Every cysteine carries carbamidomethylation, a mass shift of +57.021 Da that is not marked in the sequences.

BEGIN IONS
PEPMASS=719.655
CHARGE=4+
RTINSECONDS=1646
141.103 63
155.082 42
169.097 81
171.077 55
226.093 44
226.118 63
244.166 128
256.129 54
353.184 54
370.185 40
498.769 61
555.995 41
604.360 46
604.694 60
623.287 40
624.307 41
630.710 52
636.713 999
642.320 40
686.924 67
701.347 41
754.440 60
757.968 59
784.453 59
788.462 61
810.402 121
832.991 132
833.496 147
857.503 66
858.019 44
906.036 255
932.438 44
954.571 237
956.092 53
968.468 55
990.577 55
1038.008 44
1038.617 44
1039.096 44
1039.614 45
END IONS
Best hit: SAPASTTPSPAPPGAAAAPASRPKPKPAVPK
Reliability: 90%
Mods: none; Theoretical neutral mass: 2874.5716 Da; Bond coverage: 8 of 30; Source protein: Microtubule-associated protein (LOC110082539, A0ABM5GME4); Protein positions: 2223-2253; Residues whose order the peaks leave open: S1-P3, A4-S9, P10-A11, G14-A16, P19-V29, P30-K31
Peak assignments: 141.103 int. AP-CO; 155.082 int. PG; 169.097 int. AP; 226.118 int. PGA; 244.166 y2; 256.129 b3; 353.184 int. PSPA; 604.360 y19+++; 604.694 y19+++ 13C; 636.713 y20+++; 686.924 y13++; 757.968 y15++; 857.503 y18++; 906.036 y19++; 954.571 y20++; 968.468 b11; 1038.617 y22++

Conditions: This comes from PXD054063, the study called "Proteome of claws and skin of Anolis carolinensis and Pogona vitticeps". Species in the dataset: Anolis carolinensis and Pogona vitticeps. Sample details: material: back skin. Digest: trypsin. Peptides were fragmented with HCD and the spectra were recorded on Orbitrap Exploris 480.